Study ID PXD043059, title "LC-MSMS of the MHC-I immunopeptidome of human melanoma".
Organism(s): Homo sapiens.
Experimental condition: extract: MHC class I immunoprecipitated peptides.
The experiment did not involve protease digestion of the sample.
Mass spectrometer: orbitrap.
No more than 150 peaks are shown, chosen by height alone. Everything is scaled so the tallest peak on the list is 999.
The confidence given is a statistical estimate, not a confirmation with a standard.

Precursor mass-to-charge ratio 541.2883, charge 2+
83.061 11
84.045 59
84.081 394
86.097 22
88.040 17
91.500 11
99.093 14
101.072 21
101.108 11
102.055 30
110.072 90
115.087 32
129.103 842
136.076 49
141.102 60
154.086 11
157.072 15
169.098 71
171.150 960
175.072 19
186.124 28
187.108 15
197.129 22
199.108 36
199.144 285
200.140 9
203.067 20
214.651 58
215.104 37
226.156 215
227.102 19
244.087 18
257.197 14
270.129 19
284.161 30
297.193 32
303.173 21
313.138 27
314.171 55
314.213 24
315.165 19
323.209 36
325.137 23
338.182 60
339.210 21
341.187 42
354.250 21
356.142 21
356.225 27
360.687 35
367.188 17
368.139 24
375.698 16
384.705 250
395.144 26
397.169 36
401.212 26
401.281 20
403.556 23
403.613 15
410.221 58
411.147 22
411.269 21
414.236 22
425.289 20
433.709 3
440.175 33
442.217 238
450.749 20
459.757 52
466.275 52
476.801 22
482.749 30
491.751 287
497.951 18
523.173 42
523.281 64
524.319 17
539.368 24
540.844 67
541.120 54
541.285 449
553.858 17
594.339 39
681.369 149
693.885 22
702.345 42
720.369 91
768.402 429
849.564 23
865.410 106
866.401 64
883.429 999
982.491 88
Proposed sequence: VVDSSQKRY
Reliability: confident
Formula: C46H76N14O16
Share of listed intensity explained: 64%
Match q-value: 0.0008
Precursor neutral mass: 1080.562 Da
Fragment ions:
84.045 imm Q-NH3
84.081 imm K-NH3
88.040 imm D
101.072 imm Q
101.108 imm K
136.076 imm Y
171.150 a_2
175.072 int(SS)
187.108 int(VD-CO)
199.144 b_2
203.067 int(DS)
215.104 int(VD)
314.171 b_3
338.182 y_2
341.187 y_5^2
375.698 y_6-H2O^2
384.705 y_6^2
433.709 y_7-NH3^2
442.217 y_7^2
450.749 b_8^2
466.275 y_3
482.749 y_8-H2O^2
491.751 y_8^2
541.285 prec^2
594.339 y_4
681.369 y_5
768.402 y_6
865.410 y_7-H2O
866.401 y_7-NH3
883.429 y_7
982.491 y_8